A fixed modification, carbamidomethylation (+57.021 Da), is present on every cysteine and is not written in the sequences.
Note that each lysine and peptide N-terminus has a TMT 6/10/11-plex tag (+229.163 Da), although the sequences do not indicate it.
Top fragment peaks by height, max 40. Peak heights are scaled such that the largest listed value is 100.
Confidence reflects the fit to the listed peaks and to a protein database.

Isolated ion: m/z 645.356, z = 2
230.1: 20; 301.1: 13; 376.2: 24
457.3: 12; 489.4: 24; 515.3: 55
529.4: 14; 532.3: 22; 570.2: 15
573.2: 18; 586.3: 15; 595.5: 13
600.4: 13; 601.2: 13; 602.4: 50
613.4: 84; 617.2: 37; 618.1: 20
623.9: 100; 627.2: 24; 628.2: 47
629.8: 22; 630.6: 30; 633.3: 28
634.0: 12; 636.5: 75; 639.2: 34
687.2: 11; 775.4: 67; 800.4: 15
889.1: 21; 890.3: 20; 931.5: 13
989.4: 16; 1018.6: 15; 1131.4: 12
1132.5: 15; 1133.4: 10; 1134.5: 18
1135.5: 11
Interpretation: AVDATLMSPR (99%)
Modified residues: only the fixed ones
Theoretical neutral mass: 1288.7012 Da
Share of listed intensity explained: 26%
Protein: Teneurin-2 (Tenm2, Q9WTS5)
Position in protein: 1340-1349
Organism: Mus musculus
Measured neutral mass: 1288.697 Da
Explained peaks: 636.5 precursor-H2O(2+); 775.4 y7; 515.3 b3; 989.4 y9; 800.4 b6; 586.3 b4; 1018.6 b8; 931.5 b7; 301.1 b1

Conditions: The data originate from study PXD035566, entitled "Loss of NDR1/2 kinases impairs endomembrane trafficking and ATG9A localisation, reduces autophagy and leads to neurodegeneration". Biological source: Mus musculus. Sample details: strain: C57BL/6J background; material: hippocampus; time: postnatal day 20; extract: total proteome (phospho-enrichment flow-through), high-pH reversed-phase fraction; tmt mix: 5 control and 5 Ndr1/2 double knockout hippocampi; fraction: high-pH fraction 4. Digestion protease: trypsin. Instrument used: Orbitrap Eclipse. Fragmentation used: CID. MS2 resolution: low (0.5 m/z tolerance).